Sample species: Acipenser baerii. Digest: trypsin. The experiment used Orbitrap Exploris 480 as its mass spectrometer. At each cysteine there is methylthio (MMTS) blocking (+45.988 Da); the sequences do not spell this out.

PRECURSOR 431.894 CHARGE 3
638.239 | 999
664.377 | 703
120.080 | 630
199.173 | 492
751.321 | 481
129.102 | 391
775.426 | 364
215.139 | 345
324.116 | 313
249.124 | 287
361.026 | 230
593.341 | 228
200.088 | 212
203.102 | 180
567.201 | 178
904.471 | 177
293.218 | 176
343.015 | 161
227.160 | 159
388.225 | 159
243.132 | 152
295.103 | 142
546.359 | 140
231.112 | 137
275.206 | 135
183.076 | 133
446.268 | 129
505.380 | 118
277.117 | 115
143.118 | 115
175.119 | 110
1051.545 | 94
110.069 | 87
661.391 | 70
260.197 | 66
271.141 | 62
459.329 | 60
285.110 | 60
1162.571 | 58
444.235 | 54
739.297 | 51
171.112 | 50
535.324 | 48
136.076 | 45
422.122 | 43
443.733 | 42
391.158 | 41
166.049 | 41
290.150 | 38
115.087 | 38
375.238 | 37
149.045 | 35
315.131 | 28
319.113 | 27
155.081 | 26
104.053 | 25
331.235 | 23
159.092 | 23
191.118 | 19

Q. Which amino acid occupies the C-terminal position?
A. Lysine [K].

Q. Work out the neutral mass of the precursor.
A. 1292.660 Da = 3 × (m/z − 1.00728).

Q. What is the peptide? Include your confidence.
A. LEFENDSALKK (very strong)

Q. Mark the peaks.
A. [(120.080, "F immonium"), (129.102, "y1-H2O"), (775.426, "y7"), (215.139, "a2"), (904.471, "y8"), (388.225, "y7(2+)"), (243.132, "b2"), (546.359, "y5"), (275.206, "y2"), (1051.545, "y9"), (661.391, "y6"), (459.329, "y4"), (1162.571, "y10-H2O"), (444.235, "y8-NH3(2+)"), (443.733, "y8-H2O(2+)"), (391.158, "int. FEN")]

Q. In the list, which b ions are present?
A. b2.

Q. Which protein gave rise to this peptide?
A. Ubiquitin carboxyl-terminal hydrolase (EOD39_4260, A0A444UJ34, Acipenser ruthenus), residues 91 to 101; it is shared, with other genes numbering 1.

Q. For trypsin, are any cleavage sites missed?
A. 1, on the C-terminal side of K10.